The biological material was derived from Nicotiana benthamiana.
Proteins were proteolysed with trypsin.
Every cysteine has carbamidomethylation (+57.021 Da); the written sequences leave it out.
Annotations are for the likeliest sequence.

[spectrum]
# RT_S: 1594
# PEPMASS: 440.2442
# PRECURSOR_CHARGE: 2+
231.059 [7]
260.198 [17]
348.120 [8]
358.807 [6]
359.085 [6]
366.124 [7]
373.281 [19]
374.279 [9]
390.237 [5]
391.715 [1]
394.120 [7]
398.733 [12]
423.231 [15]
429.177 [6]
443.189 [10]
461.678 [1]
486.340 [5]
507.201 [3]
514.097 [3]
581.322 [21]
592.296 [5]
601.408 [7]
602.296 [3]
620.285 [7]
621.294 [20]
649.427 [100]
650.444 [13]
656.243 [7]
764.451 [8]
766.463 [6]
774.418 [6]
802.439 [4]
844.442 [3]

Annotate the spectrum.
ion	m/z
y2 +IK	260.198
y3 +L	373.281
y5 +YL	649.427
y6 +D	764.451
b2 +DD	231.059
b3 +Y	394.120
b4 +L	507.201
b5 +L	620.285
a3	366.124
a5	592.296
internal YLL	390.237

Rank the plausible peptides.
DDYLLIK
Posterior probability: 0.98

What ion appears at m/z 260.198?
mz=260.198; ion=y2; description=the last 2 residues (IK), charge 1+

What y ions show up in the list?
y2, y3, y5 and y6.